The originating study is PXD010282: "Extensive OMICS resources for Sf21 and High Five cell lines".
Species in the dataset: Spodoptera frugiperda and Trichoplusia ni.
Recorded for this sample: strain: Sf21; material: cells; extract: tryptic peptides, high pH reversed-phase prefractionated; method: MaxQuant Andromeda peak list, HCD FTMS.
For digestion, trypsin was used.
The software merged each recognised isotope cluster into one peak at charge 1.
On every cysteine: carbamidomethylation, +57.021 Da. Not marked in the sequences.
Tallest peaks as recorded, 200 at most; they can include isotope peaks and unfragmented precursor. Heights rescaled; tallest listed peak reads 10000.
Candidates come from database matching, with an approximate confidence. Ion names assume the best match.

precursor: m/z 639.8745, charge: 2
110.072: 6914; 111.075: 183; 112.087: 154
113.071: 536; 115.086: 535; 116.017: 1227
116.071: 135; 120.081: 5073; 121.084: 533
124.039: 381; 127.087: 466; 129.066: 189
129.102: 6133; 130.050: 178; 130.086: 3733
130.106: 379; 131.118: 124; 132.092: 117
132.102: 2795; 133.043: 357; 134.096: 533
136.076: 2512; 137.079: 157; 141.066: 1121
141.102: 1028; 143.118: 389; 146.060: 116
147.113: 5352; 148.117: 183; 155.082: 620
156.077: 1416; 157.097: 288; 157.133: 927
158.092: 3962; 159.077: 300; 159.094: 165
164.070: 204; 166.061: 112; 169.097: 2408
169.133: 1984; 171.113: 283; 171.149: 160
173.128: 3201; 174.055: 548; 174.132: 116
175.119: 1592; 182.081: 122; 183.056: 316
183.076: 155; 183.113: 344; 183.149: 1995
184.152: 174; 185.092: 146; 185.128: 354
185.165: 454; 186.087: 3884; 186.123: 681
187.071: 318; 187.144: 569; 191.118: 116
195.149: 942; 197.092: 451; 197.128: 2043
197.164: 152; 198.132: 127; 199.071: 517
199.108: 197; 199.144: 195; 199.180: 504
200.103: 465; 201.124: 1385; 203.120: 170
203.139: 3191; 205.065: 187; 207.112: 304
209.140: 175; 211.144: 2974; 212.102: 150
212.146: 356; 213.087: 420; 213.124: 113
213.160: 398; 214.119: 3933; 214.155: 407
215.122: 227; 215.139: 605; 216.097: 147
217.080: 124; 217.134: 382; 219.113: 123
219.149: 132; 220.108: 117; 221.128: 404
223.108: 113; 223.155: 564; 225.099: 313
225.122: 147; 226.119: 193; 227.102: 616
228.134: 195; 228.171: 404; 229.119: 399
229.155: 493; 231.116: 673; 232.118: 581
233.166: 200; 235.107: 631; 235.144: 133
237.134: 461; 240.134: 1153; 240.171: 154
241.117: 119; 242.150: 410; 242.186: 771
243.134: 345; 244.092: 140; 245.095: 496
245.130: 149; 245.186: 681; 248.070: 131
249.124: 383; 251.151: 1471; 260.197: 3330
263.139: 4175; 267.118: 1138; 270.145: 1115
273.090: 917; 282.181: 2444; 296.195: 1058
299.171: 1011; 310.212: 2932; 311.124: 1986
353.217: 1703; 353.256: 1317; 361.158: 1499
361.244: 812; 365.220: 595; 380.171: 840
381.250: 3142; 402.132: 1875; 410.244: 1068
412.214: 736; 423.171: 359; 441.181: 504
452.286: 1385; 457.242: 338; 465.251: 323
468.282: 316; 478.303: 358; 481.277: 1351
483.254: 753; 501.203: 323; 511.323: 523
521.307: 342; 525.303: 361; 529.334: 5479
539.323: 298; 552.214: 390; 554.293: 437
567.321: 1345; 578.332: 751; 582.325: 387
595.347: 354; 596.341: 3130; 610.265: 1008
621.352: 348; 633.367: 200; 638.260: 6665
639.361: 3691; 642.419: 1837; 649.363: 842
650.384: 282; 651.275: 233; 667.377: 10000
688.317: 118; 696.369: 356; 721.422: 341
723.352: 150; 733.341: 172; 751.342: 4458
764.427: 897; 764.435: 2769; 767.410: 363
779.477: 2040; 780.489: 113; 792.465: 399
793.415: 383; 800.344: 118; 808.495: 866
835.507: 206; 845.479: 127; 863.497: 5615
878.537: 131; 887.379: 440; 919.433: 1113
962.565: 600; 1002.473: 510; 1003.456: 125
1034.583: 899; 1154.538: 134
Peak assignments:
132.10 → y1
203.14 → y2
169.10 → b2
282.18 → b3
381.25 → b4
452.29 → b5
539.32 → b6
596.34 → b7
667.38 → b8
764.43 → b9
863.50 → b10
962.57 → b11
185.13 → y2-H2O
299.17 → y3-H2O
595.35 → y6-NH3
521.31 → b6-H2O
578.33 → b7-H2O
649.36 → b8-H2O
141.10 → a2
353.26 → a4
511.32 → a6
835.51 → a10
216.10 → int(ASG)
226.12 → int(GAP)
296.20 → int(PVV)
310.21 → int(PLV)
468.28 → int(PLVAS)
481.28 → int(PVVNA)
525.30 → int(PLVASG)
Hits:
1. APLVASGAPVVNAL	secure
Mods: none
Precursor mass error: +0.1 ppm
Matched intensity: 24%
Bonds covered: 12 of 13
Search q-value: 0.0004
Precursor neutral mass: 1277.734 Da
Termini: one end was not made by the enzyme
Order not fixed by the main ion series: A1-P2